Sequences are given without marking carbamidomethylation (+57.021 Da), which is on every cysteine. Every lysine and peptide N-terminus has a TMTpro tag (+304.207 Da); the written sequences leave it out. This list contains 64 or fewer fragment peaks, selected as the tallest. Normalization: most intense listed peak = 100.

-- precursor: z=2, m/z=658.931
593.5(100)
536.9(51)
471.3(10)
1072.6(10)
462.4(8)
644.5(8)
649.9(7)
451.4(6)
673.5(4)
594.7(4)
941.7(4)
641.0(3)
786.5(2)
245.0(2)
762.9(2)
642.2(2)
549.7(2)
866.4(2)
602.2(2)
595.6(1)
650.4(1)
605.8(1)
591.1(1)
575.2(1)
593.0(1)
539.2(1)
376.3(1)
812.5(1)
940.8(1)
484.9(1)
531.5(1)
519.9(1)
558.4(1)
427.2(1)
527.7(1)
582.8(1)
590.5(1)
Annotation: 245.0 is y2 +LL, 673.5 is y6, 786.5 is y7 +L, 644.5 is b3 +IIL, 941.7 is b6 +PSL, 1072.6 is b7 +M, 471.3 is y4-H2O, 649.9 is parent-H2O++
Candidate sequences:
1. IILPSLMLL [doubtful, 35%]
2. IIIPSLMLL [doubtful, 35%]
Precursor neutral mass: 1315.847 Da

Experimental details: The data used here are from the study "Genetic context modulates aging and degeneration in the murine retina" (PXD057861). The sample analysed here came from Mus musculus. Conditions of this sample: material: retina; mixed conditions: nine mouse strains at 4, 12 and 18 months, both sexes, plus pooled carrier channel. Digest: trypsin. Data were collected with CID fragmentation on Orbitrap Eclipse. The fragment scans are low resolution (about ±0.5 m/z).